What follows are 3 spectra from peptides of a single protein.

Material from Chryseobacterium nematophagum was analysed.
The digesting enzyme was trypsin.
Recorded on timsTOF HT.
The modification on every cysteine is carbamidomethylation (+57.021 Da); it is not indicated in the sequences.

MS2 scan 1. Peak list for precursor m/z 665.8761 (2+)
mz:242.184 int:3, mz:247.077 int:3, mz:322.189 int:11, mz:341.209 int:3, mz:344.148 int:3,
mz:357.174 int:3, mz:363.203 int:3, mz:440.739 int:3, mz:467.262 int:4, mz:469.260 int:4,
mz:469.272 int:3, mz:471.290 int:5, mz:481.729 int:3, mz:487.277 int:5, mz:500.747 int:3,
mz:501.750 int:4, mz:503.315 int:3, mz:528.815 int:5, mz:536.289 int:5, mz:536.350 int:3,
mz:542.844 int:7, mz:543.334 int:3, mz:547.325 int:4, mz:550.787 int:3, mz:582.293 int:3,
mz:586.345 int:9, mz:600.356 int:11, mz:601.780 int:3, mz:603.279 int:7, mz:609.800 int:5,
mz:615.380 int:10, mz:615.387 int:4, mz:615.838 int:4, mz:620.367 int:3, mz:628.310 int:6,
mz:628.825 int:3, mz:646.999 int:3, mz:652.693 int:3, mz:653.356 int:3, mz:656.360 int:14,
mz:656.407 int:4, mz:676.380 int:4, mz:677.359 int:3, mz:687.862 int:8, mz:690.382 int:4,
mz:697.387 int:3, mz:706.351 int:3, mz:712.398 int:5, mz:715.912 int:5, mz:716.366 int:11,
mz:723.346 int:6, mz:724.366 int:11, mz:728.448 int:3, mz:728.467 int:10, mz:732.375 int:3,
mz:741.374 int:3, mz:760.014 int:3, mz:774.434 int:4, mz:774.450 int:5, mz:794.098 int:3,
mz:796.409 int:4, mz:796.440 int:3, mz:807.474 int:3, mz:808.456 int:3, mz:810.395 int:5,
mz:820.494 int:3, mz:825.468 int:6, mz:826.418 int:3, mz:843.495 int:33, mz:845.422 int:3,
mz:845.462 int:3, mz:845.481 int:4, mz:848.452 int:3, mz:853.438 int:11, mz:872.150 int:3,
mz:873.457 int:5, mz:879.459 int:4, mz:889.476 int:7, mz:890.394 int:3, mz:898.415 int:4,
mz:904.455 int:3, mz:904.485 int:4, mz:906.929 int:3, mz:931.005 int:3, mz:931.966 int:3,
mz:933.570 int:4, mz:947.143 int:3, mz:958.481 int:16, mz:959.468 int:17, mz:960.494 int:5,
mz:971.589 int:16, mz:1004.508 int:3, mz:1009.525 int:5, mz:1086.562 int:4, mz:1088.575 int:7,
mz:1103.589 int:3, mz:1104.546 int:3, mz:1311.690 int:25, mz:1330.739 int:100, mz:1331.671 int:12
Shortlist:
1. MDIKDIQNLIK, probability 99%
Marked peaks:
- 615.38: y5
- 728.47: y6
- 843.50: y7
- 971.59: y8
- 542.84: y9++
- 600.36: y10++
- 247.08: b2
- 603.28: b5
- 716.37: b6
- 958.48: b8
- 536.29: b9++
- 825.47: y7-H2O
- 826.42: b7-H2O
- 1330.74: precursor

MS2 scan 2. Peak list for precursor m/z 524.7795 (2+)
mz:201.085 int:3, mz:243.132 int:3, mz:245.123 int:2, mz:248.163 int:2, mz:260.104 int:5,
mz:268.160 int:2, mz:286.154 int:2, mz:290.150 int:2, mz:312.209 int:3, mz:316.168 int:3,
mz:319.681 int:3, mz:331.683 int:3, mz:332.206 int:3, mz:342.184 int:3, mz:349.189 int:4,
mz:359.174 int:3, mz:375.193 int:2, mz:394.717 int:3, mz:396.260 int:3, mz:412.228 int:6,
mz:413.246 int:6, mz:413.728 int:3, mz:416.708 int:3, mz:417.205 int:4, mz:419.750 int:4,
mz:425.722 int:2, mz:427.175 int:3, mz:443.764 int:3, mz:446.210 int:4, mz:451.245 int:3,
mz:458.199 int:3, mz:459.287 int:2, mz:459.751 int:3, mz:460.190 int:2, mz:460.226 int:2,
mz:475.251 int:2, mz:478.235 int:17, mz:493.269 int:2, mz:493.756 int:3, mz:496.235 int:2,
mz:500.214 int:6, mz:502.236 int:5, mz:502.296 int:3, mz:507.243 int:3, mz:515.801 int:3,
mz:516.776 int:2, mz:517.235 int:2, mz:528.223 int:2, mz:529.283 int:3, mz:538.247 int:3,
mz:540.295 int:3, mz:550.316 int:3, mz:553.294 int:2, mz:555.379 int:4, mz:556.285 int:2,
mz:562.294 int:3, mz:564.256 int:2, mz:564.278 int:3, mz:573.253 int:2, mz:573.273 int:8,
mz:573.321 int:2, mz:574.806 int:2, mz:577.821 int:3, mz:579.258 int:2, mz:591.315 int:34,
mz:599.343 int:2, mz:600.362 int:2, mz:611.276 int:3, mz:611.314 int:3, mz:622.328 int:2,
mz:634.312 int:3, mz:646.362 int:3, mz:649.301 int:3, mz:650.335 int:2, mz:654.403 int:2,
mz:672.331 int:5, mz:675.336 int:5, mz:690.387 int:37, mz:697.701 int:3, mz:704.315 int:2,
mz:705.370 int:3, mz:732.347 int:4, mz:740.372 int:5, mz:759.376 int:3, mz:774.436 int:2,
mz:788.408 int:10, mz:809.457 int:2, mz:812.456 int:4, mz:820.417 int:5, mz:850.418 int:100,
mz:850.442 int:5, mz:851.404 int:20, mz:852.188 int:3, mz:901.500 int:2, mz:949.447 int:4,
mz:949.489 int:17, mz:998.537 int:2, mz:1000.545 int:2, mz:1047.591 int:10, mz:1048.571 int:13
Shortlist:
1. VVCVIEAMK, probability 99%
Marked peaks:
- 349.19: y3
- 478.24: y4
- 591.32: y5
- 690.39: y6
- 850.42: y7
- 949.49: y8
- 475.25: y8++
- 359.17: b3
- 460.23: y4-H2O
- 416.71: y7-H2O++
- 417.21: y7-NH3++
- 243.13: internal IE
- 502.24: internal CVIE

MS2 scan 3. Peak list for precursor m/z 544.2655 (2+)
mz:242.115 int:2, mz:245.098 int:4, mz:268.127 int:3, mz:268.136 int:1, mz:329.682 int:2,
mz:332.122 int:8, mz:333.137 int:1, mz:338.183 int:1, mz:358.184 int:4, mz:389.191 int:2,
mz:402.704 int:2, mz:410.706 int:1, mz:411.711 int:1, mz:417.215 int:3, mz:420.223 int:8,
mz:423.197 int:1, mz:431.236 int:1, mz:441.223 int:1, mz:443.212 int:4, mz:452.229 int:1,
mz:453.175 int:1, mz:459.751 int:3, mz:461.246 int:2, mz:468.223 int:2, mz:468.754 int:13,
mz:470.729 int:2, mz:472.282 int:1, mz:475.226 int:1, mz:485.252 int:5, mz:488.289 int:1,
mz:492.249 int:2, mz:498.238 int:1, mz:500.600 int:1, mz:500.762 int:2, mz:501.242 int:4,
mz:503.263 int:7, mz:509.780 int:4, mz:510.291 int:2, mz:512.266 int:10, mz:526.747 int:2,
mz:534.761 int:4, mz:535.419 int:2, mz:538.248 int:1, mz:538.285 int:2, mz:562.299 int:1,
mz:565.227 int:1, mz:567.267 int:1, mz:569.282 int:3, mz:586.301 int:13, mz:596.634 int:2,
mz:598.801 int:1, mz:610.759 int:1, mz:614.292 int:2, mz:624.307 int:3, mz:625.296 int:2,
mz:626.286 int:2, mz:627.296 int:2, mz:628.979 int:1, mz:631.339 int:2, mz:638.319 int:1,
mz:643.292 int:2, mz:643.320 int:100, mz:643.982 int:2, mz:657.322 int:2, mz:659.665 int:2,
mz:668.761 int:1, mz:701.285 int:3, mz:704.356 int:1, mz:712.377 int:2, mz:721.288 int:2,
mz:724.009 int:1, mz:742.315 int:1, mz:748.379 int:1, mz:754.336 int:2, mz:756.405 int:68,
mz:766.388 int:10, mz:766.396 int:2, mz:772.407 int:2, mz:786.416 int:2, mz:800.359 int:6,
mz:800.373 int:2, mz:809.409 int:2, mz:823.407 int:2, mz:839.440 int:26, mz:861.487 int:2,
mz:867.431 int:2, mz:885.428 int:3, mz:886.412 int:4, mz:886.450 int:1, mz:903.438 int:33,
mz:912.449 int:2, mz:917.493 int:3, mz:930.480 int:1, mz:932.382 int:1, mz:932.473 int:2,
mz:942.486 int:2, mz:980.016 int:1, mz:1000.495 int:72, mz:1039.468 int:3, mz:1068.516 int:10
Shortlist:
1. SPM[Oxidation]IGTFYR, probability 99%
Marked peaks:
- 338.18: y2
- 485.25: y3
- 586.30: y4
- 643.32: y5
- 756.41: y6
- 903.44: y7
- 452.23: y7++
- 1000.50: y8
- 468.22: y3-NH3
- 626.29: y5-NH3
- 839.44: y7-CH4SO
- 885.43: y7-H2O
- 886.41: y7-NH3
- 420.22: y7-CH4SO++
- 443.21: y7-H2O++
- 268.13: b3-CH4SO
- 512.27: precursor-CH4SO++

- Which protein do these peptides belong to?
  Biotin carboxyl carrier protein of acetyl-CoA carboxylase (accB, A0A3M7L821).

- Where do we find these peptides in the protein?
  MDIKDIQNLIK (1-11), SPMIGTFYR (88-96), VVCVIEAMK (117-125).

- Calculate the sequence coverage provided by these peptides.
  Covered residues: 29/161 (18%).